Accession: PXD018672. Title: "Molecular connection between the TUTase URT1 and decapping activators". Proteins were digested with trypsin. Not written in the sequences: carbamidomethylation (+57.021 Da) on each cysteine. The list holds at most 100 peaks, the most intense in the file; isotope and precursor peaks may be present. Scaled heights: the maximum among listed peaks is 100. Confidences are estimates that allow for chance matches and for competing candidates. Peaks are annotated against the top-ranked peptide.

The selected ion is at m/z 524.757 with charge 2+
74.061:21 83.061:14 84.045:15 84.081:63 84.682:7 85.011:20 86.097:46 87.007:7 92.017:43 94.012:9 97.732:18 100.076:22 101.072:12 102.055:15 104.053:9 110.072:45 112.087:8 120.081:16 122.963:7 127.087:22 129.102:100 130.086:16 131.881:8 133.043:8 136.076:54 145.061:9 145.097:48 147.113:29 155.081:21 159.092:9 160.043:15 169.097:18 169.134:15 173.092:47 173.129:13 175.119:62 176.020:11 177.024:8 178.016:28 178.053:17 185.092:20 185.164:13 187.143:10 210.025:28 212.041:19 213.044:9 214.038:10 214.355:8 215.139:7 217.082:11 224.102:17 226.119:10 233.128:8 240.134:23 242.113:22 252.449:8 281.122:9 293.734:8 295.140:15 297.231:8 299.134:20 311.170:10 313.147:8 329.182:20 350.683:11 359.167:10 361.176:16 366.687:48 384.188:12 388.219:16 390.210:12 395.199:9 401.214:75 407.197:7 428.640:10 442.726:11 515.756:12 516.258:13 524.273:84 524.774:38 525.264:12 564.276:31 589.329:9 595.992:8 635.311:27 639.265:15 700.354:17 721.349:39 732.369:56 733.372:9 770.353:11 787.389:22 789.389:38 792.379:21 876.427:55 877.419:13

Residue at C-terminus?
R, that is, arginine.

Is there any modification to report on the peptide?
No.

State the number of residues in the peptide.
Length: 10 residues.

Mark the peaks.
y1 (175.119), y3 (401.214), y4 (564.276), y5 (635.311), y6 (732.369), y6++ (366.687), y7 (789.389), y7++ (395.199), y8 (876.427), b2 (173.092), y3-NH3 (384.188), b2-H2O (155.081), b3-H2O (242.113), b4-H2O (299.134), a2 (145.097), precursor-H2O++ (515.756), int. GPA (226.119), imm. T (74.061), imm. E-H2O (84.045), imm. E (102.055), imm. R-NH3 (112.087), imm. Y (136.076), precursor-H2O++ isotope (516.258), y6 isotope (733.372)

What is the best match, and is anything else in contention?
ATSGPAYPER (prob. 99%)

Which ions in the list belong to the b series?
b2.

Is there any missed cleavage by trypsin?
There are none.

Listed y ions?
y1, y3, y4, y5, y6, y7 and y8.